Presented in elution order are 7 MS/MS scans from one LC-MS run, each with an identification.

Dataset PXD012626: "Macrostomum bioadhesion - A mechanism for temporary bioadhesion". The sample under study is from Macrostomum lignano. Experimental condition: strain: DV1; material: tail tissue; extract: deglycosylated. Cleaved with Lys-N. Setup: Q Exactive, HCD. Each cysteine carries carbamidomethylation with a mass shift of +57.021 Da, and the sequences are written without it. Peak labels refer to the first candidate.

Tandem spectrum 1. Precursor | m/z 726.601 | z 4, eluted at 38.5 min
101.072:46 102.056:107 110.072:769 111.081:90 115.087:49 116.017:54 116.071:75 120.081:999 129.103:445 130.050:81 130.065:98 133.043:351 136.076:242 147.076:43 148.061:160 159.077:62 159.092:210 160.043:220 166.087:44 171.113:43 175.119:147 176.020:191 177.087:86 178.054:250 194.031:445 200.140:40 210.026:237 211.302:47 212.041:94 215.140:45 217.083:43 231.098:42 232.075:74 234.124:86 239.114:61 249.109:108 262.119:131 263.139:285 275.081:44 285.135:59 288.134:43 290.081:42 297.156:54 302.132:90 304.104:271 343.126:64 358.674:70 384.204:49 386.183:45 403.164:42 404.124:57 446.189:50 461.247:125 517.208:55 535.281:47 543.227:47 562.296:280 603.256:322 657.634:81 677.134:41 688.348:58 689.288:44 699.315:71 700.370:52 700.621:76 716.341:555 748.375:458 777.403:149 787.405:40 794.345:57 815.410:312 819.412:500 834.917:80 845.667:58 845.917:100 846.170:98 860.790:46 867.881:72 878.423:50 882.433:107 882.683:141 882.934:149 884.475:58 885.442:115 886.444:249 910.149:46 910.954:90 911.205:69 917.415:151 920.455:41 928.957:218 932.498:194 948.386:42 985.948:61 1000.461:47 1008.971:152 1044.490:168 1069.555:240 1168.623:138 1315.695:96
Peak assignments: {"y1": 175.119, "y4": 461.247, "y5": 562.296, "y6": 748.375, "y7": 819.412, "y8": 932.498, "y9": 1069.555, "y9(2+)": 535.281, "y10": 1168.623, "y11": 1315.695, "y13(2+)": 777.403, "y14(2+)": 834.917, "y15(2+)": 885.442, "y16(2+)": 928.957, "y17(2+)": 1008.971, "y18(2+)": 1044.490, "b2": 200.140, "b5": 603.256, "b5(2+)": 302.132, "b6": 716.341, "b6(2+)": 358.674, "b7": 815.410, "b8": 886.444, "b14(2+)": 794.345, "b15(2+)": 867.881, "b16(2+)": 917.415, "b17(2+)": 985.948, "b17(3+)": 657.634, "y17-NH3(2+)": 1000.461, "b3-NH3": 297.156, "b6-NH3": 699.315, "a6": 688.348, "VA internal": 171.113, "TD internal": 217.083, "AC internal": 232.075, "TH internal": 239.114, "NC internal": 275.081, "HF internal": 285.135, "WT internal": 288.134, "CE internal": 290.081, "HFV internal": 384.204, "THF internal": 386.183, "CEL internal": 403.164, "NCE internal": 404.124, "NCEL internal": 517.208, "imm E": 102.056, "imm H": 110.072, "imm F": 120.081, "imm C(cam)": 133.043, "imm W": 159.092}
Shortlist:
- KANCELVACSTDTHFVHLAWTNTAR isolated at M+1	high, 99%
Monoisotopic mass: 2901.3650 Da

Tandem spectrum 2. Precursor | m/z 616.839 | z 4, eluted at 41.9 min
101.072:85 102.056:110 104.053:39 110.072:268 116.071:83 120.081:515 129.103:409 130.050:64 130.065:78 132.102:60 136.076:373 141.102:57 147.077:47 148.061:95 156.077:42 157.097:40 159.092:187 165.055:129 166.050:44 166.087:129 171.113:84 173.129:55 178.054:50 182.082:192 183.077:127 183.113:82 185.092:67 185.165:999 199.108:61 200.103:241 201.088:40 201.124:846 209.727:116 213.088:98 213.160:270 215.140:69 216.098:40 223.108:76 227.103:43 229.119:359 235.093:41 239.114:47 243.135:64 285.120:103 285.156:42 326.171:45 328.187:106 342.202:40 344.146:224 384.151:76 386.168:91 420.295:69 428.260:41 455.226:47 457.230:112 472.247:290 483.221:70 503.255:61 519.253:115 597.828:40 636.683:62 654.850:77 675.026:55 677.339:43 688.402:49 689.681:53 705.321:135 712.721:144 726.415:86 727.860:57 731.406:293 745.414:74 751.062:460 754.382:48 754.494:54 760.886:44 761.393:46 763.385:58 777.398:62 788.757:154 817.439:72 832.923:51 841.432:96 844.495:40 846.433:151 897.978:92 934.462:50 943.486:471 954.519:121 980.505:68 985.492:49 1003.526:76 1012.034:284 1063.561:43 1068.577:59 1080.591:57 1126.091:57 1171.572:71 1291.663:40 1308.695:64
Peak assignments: {"y1": 148.061, "y2": 235.093, "y4": 519.253, "y6": 731.406, "y7": 846.433, "y8": 943.486, "y8(2+)": 472.247, "y11": 1171.572, "y14(2+)": 763.385, "y15(2+)": 841.432, "y16(2+)": 897.978, "y17(2+)": 954.519, "y17(3+)": 636.683, "y18(2+)": 1012.034, "y18(3+)": 675.026, "y19(2+)": 1068.577, "y19(3+)": 712.721, "y20(2+)": 1126.091, "y20(3+)": 751.062, "y21(3+)": 788.757, "b2": 213.160, "b3": 328.187, "y1-H2O": 130.050, "y14-H2O(2+)": 754.382, "y15-NH3(2+)": 832.923, "y18-NH3(2+)": 1003.526, "a2": 185.165, "PDL internal": 326.171, "LDI internal": 342.202, "DID internal": 344.146, "GNPD internal": 384.151, "LDID internal": 457.230, "imm Q": 101.072, "imm E": 102.056}
Shortlist:
- VLDIDLLRPEKGGNPDLVRQSE isolated at M+1	high, 99%
Monoisotopic mass: 2462.3129 Da

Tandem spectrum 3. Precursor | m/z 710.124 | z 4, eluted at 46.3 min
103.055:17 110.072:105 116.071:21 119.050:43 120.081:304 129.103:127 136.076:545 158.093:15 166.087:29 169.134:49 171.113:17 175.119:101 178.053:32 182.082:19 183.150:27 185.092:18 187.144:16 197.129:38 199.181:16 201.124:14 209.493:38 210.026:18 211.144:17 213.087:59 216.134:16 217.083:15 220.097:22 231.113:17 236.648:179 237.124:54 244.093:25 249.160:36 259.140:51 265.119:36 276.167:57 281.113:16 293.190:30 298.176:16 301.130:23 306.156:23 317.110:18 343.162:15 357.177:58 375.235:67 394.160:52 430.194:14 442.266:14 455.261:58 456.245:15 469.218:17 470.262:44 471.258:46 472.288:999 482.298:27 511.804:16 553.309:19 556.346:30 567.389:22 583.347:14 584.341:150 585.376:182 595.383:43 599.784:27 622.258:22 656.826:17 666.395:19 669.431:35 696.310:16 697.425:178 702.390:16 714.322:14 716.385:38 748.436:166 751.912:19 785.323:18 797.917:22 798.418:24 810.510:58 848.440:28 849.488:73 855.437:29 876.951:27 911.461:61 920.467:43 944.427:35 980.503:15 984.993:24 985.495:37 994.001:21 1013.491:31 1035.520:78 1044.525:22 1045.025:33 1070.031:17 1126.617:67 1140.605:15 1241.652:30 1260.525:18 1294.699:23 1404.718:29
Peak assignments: {"y1": 175.119, "y2": 276.167, "y3": 375.235, "y4": 472.288, "y4(2+)": 236.648, "y5": 585.376, "y5(2+)": 293.190, "y6": 748.436, "y7": 849.488, "y10": 1140.605, "y11": 1241.652, "y12": 1404.718, "y15(2+)": 855.437, "y19(2+)": 1013.491, "y20(2+)": 1070.031, "b5": 471.258, "b6": 584.341, "b7": 697.425, "b8": 810.510, "b12": 1126.617, "b14": 1294.699, "b15(2+)": 716.385, "b16(2+)": 797.917, "b17(2+)": 848.440, "b18(2+)": 876.951, "b19(2+)": 920.467, "b20(2+)": 994.001, "b21(2+)": 1044.525, "y1-NH3": 158.093, "y2-NH3": 259.140, "y4-NH3": 455.261, "b2-NH3": 211.144, "b19-H2O(2+)": 911.461, "b20-NH3(2+)": 985.495, "b21-H2O(2+)": 1035.520, "a6": 556.346, "a7": 669.431, "PV-CO internal": 169.134, "LG internal": 171.113, "DP-CO internal": 185.092, "PV internal": 197.129, "VT internal": 201.124, "DP internal": 213.087, "YT-CO internal": 237.124, "GGE internal": 244.093, "YT internal": 265.119, "PVT internal": 298.176, "HY internal": 301.130, "PAH internal": 306.156, "GGSD internal": 317.110, "VGGE internal": 343.162, "GGEL internal": 357.177, "PAHY internal": 469.218, "imm H": 110.072, "imm F": 120.081, "imm Y": 136.076, "b16(2+) M+1": 798.418, "b21(2+) M+1": 1045.025}
Shortlist:
- KVGGELILGGSDPAHYTGSFTYLPVTR isolated at M+2	high, 99%
Monoisotopic mass: 2834.4603 Da

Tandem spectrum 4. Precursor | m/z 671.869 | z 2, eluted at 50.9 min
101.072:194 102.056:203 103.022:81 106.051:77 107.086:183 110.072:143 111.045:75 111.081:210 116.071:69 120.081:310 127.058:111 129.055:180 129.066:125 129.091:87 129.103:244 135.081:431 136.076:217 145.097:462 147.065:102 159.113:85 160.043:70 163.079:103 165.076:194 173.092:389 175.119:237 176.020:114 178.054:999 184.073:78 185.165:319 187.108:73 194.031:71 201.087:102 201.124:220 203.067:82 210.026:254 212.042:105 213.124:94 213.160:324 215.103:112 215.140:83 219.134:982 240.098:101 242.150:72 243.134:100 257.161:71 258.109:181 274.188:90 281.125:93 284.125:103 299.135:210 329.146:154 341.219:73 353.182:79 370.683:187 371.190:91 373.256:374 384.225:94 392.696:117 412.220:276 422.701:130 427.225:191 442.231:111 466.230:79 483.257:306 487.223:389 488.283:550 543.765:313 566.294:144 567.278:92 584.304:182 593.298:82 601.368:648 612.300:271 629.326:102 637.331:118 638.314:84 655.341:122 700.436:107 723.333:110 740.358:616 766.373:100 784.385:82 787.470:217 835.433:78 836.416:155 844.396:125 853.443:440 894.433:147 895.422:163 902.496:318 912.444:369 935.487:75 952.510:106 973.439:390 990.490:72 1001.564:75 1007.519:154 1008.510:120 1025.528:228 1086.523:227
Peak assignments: {"y1": 106.051, "y2": 219.134, "b2": 173.092, "b6": 584.304, "b7": 655.341, "b8": 784.385, "b9": 912.444, "b10": 1025.528, "y2-H2O": 201.124, "b6-H2O": 566.294, "b6-NH3": 567.278, "b7-H2O": 637.331, "b7-NH3": 638.314, "b8-H2O": 766.373, "b9-H2O": 894.433, "b9-NH3": 895.422, "b10-H2O": 1007.519, "b10-NH3": 1008.510, "a2": 145.097, "a3": 242.150, "PSN-H2O internal": 281.125, "PSN internal": 299.135, "AEQ internal": 329.146, "QLV internal": 341.219, "PSNL internal": 412.220, "LAEQ internal": 442.231, "PSNLA internal": 483.257, "PSNLAE internal": 612.300, "imm Q": 101.072, "imm E": 102.056}
Shortlist:
- TAPSNLAEQLVLS	high, 99%
Monoisotopic mass: 1341.7140 Da; Specificity: one end was not made by the enzyme

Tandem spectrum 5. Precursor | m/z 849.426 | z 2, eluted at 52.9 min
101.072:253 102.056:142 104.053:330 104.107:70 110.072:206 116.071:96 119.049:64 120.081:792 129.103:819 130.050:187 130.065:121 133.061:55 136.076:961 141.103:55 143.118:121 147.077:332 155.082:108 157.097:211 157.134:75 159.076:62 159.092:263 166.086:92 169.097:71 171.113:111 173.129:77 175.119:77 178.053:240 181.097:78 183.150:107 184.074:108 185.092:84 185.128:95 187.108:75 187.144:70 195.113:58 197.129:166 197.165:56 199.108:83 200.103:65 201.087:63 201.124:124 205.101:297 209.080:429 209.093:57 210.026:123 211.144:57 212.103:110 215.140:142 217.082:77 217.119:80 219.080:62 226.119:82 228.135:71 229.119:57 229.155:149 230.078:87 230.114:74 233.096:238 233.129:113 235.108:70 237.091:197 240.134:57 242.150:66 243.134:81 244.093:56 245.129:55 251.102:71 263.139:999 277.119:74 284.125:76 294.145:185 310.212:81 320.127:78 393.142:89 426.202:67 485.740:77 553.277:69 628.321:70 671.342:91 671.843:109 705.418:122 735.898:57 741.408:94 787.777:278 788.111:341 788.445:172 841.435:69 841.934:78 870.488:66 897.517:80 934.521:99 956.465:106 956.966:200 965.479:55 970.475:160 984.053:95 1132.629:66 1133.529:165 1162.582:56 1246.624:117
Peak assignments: {"y2": 237.091, "b5": 628.321, "b6": 741.408, "b8": 970.475, "b8(2+)": 485.740, "b9": 1133.529, "b10": 1246.624, "y2-H2O": 219.080, "y3-H2O": 320.127, "b2-NH3": 226.119, "b11-NH3(2+)": 671.843, "imm Q": 101.072, "imm M": 104.053, "imm Y": 136.076, "imm W": 159.092}
Shortlist:
- KNWQALNDYLLTMS isolated at M+1	fairly high, 90%
Monoisotopic mass: 1695.8290 Da

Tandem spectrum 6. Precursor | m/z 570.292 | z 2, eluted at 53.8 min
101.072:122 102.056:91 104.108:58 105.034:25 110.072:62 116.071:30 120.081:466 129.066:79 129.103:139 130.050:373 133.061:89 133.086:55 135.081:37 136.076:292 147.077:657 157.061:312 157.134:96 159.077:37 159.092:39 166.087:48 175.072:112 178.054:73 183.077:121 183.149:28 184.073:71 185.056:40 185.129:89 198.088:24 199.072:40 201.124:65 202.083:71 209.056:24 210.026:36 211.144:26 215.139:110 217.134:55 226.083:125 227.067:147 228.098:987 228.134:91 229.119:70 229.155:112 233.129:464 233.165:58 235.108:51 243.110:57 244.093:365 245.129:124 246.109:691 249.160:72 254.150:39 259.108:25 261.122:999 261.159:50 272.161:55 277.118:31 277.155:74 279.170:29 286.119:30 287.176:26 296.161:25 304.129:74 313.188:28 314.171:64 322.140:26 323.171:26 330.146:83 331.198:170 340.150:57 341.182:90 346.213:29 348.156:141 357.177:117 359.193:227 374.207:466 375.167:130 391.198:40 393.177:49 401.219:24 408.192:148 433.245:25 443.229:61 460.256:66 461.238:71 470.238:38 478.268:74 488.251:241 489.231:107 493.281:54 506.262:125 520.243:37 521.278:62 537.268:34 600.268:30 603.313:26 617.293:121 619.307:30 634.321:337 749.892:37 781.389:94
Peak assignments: {"y1": 147.077, "y2": 261.122, "y3": 374.207, "y4": 537.268, "y5": 634.321, "y6": 781.389, "b2": 175.072, "b3": 246.109, "b4": 359.193, "b5": 506.262, "b6": 603.313, "y1-H2O": 129.066, "y1-NH3": 130.050, "y2-H2O": 243.110, "y2-NH3": 244.093, "y3-NH3": 357.177, "y4-NH3": 520.243, "y5-NH3": 617.293, "b2-H2O": 157.061, "b3-H2O": 228.098, "b4-H2O": 341.182, "b5-H2O": 488.251, "a4": 331.198, "a5": 478.268, "AL-CO internal": 157.134, "SA internal": 159.077, "AL internal": 185.129, "FP-CO internal": 217.134, "LN internal": 228.134, "LF-CO internal": 233.165, "FP internal": 245.129, "YL-CO internal": 249.160, "SAL-H2O internal": 254.150, "LF internal": 261.159, "SAL internal": 272.161, "YL internal": 277.155, "YLN internal": 391.198, "FPY internal": 408.192, "LFPY internal": 521.278, "imm Q": 101.072, "imm F": 120.081, "imm Y": 136.076}
Shortlist:
- SSALFPYLNQ	high, 99%
Monoisotopic mass: 1138.5659 Da; Specificity: one end was not made by the enzyme

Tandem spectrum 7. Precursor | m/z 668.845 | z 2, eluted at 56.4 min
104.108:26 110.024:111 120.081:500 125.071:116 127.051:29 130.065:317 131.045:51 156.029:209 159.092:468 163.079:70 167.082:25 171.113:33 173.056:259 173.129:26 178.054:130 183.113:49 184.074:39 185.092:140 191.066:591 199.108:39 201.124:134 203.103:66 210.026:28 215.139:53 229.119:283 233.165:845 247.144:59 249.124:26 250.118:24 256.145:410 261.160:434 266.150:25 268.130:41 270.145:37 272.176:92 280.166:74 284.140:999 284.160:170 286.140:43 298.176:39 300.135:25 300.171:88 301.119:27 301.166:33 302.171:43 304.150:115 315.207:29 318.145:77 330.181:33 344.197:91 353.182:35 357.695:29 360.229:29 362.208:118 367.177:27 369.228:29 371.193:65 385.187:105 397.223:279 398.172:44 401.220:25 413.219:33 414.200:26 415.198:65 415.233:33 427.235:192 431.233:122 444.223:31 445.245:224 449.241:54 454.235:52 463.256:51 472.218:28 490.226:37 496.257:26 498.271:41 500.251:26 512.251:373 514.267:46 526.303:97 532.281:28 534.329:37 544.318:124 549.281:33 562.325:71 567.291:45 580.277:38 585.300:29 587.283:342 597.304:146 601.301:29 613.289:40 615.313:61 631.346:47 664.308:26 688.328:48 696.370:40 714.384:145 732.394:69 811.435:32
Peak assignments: {"y2": 191.066, "y3": 304.150, "y4": 490.226, "y5": 587.283, "y6": 688.328, "b2": 261.160, "b3": 362.208, "b4": 463.256, "b5": 562.325, "y2-H2O": 173.056, "y3-H2O": 286.140, "y4-H2O": 472.218, "b3-H2O": 344.197, "b4-H2O": 445.245, "b5-H2O": 544.318, "b6-H2O": 631.346, "b7-H2O": 732.394, "a2": 233.165, "a5": 534.329, "TTV-H2O internal": 284.160, "TTV internal": 302.171, "TPW-H2O internal": 367.177, "TPW internal": 385.187, "PWL internal": 397.223, "WLD internal": 415.198, "TPWL internal": 498.271, "PWLD internal": 512.251, "imm F": 120.081, "imm W": 159.092}
Shortlist:
- FITTVSTPWLDG	high, 99%
Monoisotopic mass: 1335.6711 Da; Specificity: one end was not made by the enzyme